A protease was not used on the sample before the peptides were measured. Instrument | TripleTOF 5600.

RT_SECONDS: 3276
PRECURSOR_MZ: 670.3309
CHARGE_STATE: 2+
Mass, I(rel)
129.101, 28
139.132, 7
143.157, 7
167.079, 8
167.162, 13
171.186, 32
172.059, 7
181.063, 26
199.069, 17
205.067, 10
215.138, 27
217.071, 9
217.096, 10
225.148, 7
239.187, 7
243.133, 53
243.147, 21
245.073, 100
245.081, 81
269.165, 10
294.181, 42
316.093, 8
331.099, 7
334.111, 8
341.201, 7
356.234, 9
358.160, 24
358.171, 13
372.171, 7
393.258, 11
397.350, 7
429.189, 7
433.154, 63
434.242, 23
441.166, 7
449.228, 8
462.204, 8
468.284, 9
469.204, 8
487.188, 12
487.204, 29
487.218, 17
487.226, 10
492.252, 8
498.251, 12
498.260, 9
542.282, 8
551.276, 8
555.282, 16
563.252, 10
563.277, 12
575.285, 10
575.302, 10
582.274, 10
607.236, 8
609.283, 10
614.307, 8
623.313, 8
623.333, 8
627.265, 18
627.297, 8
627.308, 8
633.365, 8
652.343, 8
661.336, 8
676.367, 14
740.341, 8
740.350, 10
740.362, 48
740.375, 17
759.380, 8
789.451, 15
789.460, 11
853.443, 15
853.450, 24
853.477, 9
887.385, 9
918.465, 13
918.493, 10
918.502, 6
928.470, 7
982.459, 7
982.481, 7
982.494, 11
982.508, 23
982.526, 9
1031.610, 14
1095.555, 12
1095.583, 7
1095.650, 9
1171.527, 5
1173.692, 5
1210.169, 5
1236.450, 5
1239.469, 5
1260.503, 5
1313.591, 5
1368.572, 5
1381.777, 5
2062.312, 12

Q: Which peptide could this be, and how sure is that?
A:
  DELEIIEGM[+15.9949]KF, 0.99

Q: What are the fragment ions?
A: b2 = 245.073, y2 = 294.181, b3 = 358.160, y4-CH4SO = 434.242, int. EGM[+15.9949]K = 462.204, b4 = 487.204, b5-H2O = 582.274, y6-CH4SO = 676.367, y6 = 740.362, y7-CH4SO = 789.451, y7 = 853.450, y8-CH4SO = 918.493, y8 = 982.494, y9 = 1095.583